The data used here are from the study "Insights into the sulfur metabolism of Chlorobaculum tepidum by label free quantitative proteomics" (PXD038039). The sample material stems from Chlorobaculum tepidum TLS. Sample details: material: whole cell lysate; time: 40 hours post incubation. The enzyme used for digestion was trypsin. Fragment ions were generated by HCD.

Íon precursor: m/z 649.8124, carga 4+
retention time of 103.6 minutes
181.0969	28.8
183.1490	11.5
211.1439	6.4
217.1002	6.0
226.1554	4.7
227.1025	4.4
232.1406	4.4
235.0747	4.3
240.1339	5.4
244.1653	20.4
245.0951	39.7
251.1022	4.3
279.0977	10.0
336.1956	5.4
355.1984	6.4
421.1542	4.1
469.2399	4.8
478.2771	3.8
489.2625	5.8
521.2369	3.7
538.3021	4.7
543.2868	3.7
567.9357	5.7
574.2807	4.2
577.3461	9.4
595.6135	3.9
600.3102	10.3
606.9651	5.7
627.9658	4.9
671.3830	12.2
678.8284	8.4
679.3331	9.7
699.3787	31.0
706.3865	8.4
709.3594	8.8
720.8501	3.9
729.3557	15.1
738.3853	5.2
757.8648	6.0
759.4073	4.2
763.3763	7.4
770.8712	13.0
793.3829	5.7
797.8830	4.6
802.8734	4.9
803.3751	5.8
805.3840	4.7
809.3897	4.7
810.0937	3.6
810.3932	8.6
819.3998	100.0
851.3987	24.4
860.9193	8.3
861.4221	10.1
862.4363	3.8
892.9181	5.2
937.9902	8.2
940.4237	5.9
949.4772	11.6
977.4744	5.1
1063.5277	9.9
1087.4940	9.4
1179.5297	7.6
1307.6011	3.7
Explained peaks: 244.1653 (y2 +PK), 538.3021 (y4 +FF), 738.3853 (y6 +AE), 949.4772 (y8 +PN), 1063.5277 (y9 +N), 709.3594 (y12 2+ +PEK), 810.3932 (y14 2+ +SD), 543.2868 (b5), 600.3102 (b6 +G), 699.3787 (b7 +V), 862.4363 (b8 +Y), 977.4744 (b9 +D), 1179.5297 (b11 +SD), 226.1554 (y2-H2O), 757.8648 (y13-H2O 2+), 940.4237 (y16-H2O 2+), 671.3830 (a7), 355.1984 (PEK internal), 469.2399 (PEKN internal), 521.2369 (EFFP internal)
Possible sequences:
  GTRVEGVYDSDPEKNPNAEFFPK [secure, 99%]
Monoisotopic mass: 2595.2241 Da
Mass error: -1.4 ppm
Bonds covered: 11 of 22